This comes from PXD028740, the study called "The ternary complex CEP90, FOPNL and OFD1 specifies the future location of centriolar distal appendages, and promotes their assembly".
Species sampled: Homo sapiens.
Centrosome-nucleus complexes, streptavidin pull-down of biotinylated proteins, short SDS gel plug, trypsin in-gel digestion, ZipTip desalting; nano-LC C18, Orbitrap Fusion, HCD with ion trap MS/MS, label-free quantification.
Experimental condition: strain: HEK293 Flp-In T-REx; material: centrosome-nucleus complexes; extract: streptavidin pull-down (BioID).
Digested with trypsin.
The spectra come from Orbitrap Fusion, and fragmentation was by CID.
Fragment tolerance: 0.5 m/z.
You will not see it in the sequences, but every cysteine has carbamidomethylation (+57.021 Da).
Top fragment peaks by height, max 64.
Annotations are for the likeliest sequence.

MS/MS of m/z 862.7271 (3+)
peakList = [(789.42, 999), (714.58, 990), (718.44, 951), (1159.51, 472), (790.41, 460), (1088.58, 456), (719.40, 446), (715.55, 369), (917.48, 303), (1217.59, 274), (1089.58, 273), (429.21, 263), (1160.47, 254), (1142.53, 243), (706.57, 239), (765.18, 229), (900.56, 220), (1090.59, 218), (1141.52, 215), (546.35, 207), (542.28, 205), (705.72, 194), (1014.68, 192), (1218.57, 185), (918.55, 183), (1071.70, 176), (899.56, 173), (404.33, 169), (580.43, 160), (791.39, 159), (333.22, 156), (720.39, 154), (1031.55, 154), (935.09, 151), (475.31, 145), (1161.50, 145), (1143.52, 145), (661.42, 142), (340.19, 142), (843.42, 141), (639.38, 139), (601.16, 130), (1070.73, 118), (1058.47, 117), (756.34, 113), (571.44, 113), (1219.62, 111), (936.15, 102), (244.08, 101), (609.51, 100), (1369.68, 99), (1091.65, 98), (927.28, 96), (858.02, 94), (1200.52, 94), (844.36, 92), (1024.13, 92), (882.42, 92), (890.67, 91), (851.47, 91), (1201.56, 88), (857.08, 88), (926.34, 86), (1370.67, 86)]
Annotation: 333.22 [y3], 404.33 [y4], 475.31 [y5], 546.35 [y6], 661.42 [y7], 718.44 [y8], 789.42 [y9], 917.48 [y10], 1031.55 [y11], 1088.58 [y12], 1217.59 [y13], 609.51 [y13(2+)], 714.58 [y15(2+)], 765.18 [y16(2+)], 244.08 [b2], 429.21 [b4], 542.28 [b5], 843.42 [b8], 1058.47 [b10], 1159.51 [b11], 1369.68 [b13], 935.09 [b18(2+)], 1200.52 [y13-NH3], 639.38 [b6-H2O], 1141.52 [b11-H2O], 1142.53 [b11-NH3], 890.67 [b17-H2O(2+)], 899.56 [b17(2+) or y10-H2O], 857.08 [precursor-H2O(3+)], 719.40 [y8 M+1], 790.41 [y9 M+1], 844.36 [b8 M+1], 918.55 [y10 M+1], 1089.58 [y12 M+1], 1160.47 [b11 M+1], 1201.56 [y13-NH3 M+1], 1218.57 [y13 M+1], 1370.67 [b13 M+1]
Best candidate: NEGQLN(deam)GETNTPIEGNQAGDAAASAR (0.80); or NEGQLNGETN(deam)TPIEGNQAGDAAASAR (0.15)
Localization is not certain.
Protein: Protein SON (SON, P18583)
Position in protein: 29-54
Taxon: Homo sapiens